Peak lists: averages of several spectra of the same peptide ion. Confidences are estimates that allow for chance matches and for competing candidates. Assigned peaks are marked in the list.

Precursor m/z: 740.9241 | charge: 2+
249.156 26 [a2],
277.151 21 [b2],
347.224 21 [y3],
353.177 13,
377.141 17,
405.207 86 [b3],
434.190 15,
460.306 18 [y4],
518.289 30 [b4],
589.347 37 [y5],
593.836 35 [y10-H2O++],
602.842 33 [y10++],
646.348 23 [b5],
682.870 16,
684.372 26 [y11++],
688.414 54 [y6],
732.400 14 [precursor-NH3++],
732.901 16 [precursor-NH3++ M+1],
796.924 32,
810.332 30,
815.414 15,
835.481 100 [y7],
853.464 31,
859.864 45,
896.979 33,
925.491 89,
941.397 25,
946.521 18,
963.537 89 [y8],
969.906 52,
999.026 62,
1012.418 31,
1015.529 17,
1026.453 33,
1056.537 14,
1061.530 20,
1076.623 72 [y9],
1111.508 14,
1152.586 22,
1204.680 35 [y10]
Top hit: LYQLQFVEILSK
Probability: 0.99
Mods: none
Elemental formula: C71H113N15O19
Calculated mass: 1479.8337 Da
Explained intensity: 53%
Cleavages seen: 9 of 11

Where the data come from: Species: Zea mays. Frag. method: CID.